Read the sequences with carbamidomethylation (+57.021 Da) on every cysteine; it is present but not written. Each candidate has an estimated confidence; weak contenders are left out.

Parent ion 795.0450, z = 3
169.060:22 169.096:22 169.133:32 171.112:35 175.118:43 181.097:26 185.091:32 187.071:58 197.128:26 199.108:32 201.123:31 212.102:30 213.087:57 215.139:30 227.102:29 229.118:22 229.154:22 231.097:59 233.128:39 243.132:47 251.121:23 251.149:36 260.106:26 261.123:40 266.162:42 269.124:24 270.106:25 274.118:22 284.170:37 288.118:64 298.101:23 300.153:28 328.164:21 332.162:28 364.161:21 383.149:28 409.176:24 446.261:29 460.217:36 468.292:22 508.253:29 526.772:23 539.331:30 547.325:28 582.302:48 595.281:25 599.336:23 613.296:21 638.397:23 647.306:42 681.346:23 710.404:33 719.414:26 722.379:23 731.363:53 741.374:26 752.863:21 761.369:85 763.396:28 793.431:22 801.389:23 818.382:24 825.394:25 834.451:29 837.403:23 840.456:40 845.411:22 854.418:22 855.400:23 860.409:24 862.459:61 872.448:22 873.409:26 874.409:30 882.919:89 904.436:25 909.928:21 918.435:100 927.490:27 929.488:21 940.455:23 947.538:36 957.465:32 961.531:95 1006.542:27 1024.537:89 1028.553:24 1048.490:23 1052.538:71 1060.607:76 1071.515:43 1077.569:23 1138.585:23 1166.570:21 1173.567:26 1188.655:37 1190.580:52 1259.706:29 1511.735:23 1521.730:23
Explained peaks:
- 261.123: b(2)
- 332.162: b(3)
- 582.302: b(5)
- 710.404: b(6)
- 647.306: b(11)^2
- 1521.730: b(13)
- 761.369: b(13)^2
- 854.418: b(14)^2
- 882.919: b(15)^2
- 918.435: b(16)^2
- 231.097: y(2)-H2O
- 288.118: y(3)-H2O
- 752.863: b(13)-NH3^2
- 845.411: b(14)-H2O^2
- 874.409: b(15)-NH3^2
- 909.928: b(16)-NH3^2
- 233.128: a(2)
- 300.153: int. LEG
Sequence: YPALHKPENQDIDWGALEGET (90%)
Mods: none | Chemical formula: C106H155N27O36 | Calculated monoisotopic mass: 2382.1128 Da | Intensity explained: 23% | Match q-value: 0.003 | Protein: Plastin-2 (LCP1, P13796) | Protein positions: 374-394 | Species: Homo sapiens | Observed mass: 2382.113 Da

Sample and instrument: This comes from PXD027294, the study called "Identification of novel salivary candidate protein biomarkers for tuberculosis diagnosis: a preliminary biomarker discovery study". The specimen is from Homo sapiens. Sample details: material: saliva. The protein sample was treated with trypsin for digestion. These are HCD spectra acquired on Q Exactive.